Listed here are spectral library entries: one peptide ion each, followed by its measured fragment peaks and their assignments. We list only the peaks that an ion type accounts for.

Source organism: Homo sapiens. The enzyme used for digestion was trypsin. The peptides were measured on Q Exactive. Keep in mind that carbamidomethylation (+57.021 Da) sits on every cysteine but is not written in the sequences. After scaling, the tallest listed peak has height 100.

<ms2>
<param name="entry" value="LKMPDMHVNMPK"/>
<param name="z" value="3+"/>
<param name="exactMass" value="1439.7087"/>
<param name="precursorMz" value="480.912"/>
<masses>129.102 534.752 244.165 104.053 147.113 110.072 1068.495 428.711 130.086 600.270 226.155 344.127 242.187 489.249 486.227 472.220 373.227 363.191</masses>
<heights>100 24 21 15 14 14 8 8 7 7 7 6 6 5 5 5 5 3</heights>
<label>"y1-H2O" "y9++" "y2" "immonium M" "y1" "immonium H" "y9" "y7++" "y1-NH3" "y10++" "y2-H2O" "int MPD" "b2" "y4" "y8++" "y4-NH3" "b3" "y6++"</label>
</ms2>
Chance of being right: 99%

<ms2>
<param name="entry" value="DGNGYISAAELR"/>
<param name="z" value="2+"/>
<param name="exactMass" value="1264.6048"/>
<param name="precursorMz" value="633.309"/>
<masses>759.434 646.352 136.076 979.515 175.119 288.203 559.320 922.500 344.120 488.281 173.056 172.071 326.109 287.100 490.159 269.089 417.245 145.061 335.134 489.172 102.055</masses>
<heights>100 98 33 27 26 24 23 20 15 12 11 11 5 5 5 5 4 4 4 3 3</heights>
<label>"y7" "y6" "immonium Y" "y9" "y1" "y2" "y5" "y8" "b4" "y4" "b2" "int GN" "b4-H2O" "b3" "b5-NH3" "b3-H2O" "y3" "a2" "int NGY" "b5-H2O" "immonium E"</label>
</ms2>
Chance of being right: 99%